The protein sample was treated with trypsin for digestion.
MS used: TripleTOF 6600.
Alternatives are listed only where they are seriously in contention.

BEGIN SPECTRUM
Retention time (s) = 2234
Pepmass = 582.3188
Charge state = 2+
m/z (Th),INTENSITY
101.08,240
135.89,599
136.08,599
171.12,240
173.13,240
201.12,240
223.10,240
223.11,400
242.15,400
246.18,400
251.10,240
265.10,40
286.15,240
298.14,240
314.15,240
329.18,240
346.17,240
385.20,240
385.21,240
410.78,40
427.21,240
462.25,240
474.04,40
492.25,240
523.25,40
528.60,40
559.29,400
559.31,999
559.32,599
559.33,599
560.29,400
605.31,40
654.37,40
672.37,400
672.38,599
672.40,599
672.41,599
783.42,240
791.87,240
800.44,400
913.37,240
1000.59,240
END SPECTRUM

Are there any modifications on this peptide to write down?
Modifications to report: none.

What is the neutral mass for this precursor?
1162.623 Da [(m/z − 1.00728) × 2].

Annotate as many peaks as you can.
246.18 = y(2) | 462.25 = y(4) | 559.31 = y(5) | 672.40 = y(6) | 800.44 = y(7) | 1000.59 = y(9) | 251.10 = b(2) | 492.25 = b(4) | 605.31 = b(5) | 654.37 = y(6)-H2O | 783.42 = y(7)-NH3 | 346.17 = b(3)-H2O | 223.11 = a(2) | 329.18 = int(SIQ)

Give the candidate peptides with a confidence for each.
{"YSIQLPTDVK": "high"}

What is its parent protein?
Aconitate hydratase (QYE76_071010, A0AAD8SLK5), residues 935 to 944.

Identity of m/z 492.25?
That peak, m/z 492.25, is b(4): the first 4 residues (YSIQ), charge 1+.

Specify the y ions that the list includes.
y2, y4, y5, y6, y7 and y9.